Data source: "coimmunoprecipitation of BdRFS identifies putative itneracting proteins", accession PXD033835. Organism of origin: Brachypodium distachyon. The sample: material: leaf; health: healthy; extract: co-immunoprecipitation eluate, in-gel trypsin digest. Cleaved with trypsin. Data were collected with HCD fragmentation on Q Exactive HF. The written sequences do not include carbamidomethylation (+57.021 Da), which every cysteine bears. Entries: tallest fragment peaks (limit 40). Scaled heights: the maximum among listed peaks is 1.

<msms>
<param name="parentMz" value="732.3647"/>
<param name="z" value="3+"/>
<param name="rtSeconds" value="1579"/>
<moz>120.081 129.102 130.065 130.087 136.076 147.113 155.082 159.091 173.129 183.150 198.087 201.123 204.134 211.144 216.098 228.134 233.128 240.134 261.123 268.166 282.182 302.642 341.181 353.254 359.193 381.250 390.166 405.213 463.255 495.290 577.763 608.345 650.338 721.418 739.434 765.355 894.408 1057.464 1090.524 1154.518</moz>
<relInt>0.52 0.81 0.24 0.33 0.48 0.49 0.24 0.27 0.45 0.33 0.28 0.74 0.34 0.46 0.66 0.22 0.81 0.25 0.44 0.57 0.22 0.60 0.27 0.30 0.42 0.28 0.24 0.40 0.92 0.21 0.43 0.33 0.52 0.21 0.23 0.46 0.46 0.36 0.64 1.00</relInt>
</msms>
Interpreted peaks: 147.11 (y1) | 650.34 (y5) | 765.36 (y6) | 894.41 (y7) | 1057.46 (y8) | 1154.52 (y9) | 577.76 (y9(2+)) | 201.12 (b2) | 359.19 (b4) | 739.43 (b8) | 129.10 (y1-H2O) | 130.09 (y1-NH3) | 1090.52 (y9-CH4SO) | 240.13 (b3-H2O) | 341.18 (b4-H2O) | 608.35 (b7-H2O) | 721.42 (b8-H2O) | 173.13 (a2) | 155.08 (internal PG) | 198.09 (internal NT-H2O) | 216.10 (internal NT) | 228.13 (internal IN) | 233.13 (internal PY-CO) | 261.12 (internal PY) | 268.17 (internal PGL) | 381.25 (internal PGLI) | 390.17 (internal PYE) | 495.29 (internal PGLIN) | 136.08 (immonium Y) | 159.09 (immonium W)
Putative peptide: LSGTPGLINTSPYEDGWM(ox)IK (prob. 0.90)
Modifications: oxidation on M18; Molecular formula: C98H151N23O32S; Error: +4.8 ppm; Share of listed intensity explained: 75%; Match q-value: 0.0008; Protein: Glycine cleavage system H protein (LOC100824105, I1I5A3); Position in protein: 117-136; Protein's organism: Brachypodium distachyon; Neutral mass: 2194.072 Da; Order not shown by the fragments: L1-S2, G3-T4, P5-I8, N9-S11, G16-I19